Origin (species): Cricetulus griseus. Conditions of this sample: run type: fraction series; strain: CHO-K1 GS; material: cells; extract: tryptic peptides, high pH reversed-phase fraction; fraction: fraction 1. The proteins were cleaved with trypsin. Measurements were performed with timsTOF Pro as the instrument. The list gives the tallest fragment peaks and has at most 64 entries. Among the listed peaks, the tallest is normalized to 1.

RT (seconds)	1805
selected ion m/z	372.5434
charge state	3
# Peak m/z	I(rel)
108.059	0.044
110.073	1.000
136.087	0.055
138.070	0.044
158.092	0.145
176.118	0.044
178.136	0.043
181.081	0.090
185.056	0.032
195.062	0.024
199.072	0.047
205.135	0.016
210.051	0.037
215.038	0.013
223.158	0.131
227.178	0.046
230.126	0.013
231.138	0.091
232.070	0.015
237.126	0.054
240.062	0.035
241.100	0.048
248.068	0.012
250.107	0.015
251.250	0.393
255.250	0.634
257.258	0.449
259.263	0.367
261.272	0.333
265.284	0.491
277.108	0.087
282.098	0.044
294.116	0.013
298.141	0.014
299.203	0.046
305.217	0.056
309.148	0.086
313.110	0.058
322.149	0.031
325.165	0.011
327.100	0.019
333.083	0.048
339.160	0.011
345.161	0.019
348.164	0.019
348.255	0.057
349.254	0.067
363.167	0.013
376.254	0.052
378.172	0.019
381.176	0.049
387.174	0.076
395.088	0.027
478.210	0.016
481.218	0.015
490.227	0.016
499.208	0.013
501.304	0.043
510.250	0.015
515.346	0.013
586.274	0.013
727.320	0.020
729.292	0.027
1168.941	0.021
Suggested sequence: (tmtpro)-AHLDEAR - 0.70
What each peak is: imm H = 110.073, y1-NH3 = 158.092, a1 = 348.255, intact tag = 305.217, b1 = 376.254, y4 = 490.227, y5-NH3 = 586.274